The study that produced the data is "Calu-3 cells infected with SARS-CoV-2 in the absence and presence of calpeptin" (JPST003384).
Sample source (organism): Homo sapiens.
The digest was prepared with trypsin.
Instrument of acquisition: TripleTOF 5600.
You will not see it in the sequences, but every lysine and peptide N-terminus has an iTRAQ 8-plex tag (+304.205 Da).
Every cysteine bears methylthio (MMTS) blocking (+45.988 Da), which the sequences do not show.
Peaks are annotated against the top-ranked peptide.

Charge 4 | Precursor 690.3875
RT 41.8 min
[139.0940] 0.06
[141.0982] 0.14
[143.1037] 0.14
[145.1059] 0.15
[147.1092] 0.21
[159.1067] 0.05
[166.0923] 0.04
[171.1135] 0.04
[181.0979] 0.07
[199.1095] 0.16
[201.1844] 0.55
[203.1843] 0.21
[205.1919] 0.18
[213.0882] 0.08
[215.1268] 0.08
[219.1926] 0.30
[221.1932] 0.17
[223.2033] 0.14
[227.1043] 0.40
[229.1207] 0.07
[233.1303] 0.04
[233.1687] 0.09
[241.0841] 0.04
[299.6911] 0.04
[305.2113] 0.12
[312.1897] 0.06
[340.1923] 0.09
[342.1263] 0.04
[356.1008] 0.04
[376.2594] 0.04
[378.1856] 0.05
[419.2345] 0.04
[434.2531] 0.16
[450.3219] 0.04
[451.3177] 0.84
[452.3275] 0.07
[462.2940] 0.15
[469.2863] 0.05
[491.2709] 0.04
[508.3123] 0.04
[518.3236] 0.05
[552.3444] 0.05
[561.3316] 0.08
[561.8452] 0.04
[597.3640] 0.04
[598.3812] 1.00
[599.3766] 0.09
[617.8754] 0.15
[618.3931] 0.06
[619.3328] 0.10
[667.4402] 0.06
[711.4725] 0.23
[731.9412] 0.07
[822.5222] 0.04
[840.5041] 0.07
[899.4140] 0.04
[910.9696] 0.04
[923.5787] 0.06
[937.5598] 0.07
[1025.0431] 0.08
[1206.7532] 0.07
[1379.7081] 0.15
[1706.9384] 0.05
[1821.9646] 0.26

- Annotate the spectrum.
  int. DP = 213.0882, y2^2 = 299.6911, whole tag = 305.2113, int. PTI = 312.1897, int. DPE = 342.1263, b1 = 434.2531, y1 = 451.3177, b3^2 = 462.2940, y5^2 = 469.2863, b2 = 491.2709, b5-H2O^2 = 552.3444, b5^2 = 561.3316, y2 = 598.3812, b6^2 = 617.8754, y3 = 711.4725, b8^2 = 731.9412, y4 = 840.5041, b3 = 923.5787, y5 = 937.5598, b10 = 1706.9384, b11 = 1821.9646

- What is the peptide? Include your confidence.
  EGKPTIVEEDDPELFK
Confidence in the match: near certain
Alternatives: none